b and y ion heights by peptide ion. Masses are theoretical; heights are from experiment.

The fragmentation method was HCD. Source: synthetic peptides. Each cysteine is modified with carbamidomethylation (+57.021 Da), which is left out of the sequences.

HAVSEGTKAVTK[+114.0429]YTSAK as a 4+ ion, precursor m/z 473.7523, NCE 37
147.113	52	y1
209.103	100	b2
218.150	39	y2
285.150	4	y5^2
305.182	61	y3
308.172	32	b3
361.193	2	b11^3
395.204	19	b4
405.709	5	b8^2
406.230	92	y4
441.227	45	b9^2
441.905	2	b12^3
456.743	2	y7^2
490.762	23	b10^2
496.260	3	b13^3
524.246	17	b5
541.285	15	b11^2
541.796	7	y9^2
569.293	93	y5
581.268	17	b6
605.843	4	y10^2
662.354	4	b12^2
682.315	30	b7
810.410	10	b8
811.431	10	y6
881.448	4	b9
912.479	3	y7
980.516	4	b10
1082.584	3	y9

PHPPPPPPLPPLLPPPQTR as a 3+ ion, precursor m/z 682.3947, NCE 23
235.119	3	b2
312.169	2	b6^2
348.195	9	y6^2
360.695	7	b7^2
409.221	5	b8^2
465.763	6	b9^2
514.290	5	b10^2
558.332	100	y10^2
562.816	1	b11^2
598.331	2	y5
619.358	7	b12^2
675.900	21	b13^2
695.383	30	y6
808.468	3	y7
906.033	2	y17^2
930.520	33	b9
1018.604	8	y9
1115.657	6	y10
1350.793	2	b13

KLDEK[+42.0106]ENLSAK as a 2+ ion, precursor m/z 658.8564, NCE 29
147.113	26	y1
218.150	29	y2
242.186	14	b2
305.182	33	y3
357.213	17	b3
418.266	9	y4
450.227	5	b7^2
486.256	6	b4
506.769	7	b8^2
532.309	18	y5
550.285	7	b9^2
585.804	1	b10^2
594.809	6	y10^2
656.361	8	b5
661.352	19	y6
785.404	12	b6
831.457	24	y7
899.447	18	b7
960.500	30	y8
1012.531	19	b8
1075.527	100	y9
1099.563	18	b9
1170.600	23	b10
1188.611	65	y10

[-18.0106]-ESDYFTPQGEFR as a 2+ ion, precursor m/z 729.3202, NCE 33
175.119	8	y1
314.098	7	b3
322.187	12	y2
367.185	8	y6^2
417.709	2	y7^2
477.162	22	b4
508.251	10	y4
624.230	3	b5
636.310	5	y5
725.278	8	b6
733.363	100	y6
834.410	40	y7
981.479	17	y8

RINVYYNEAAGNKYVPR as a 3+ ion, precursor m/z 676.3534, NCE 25
272.172	50	y2
488.272	50	y9^2
526.762	100	b8^2
534.303	100	y4
646.367	100	b5
809.430	50	b6
833.463	100	y7
904.500	100	y8
923.473	50	b7
1052.516	50	b8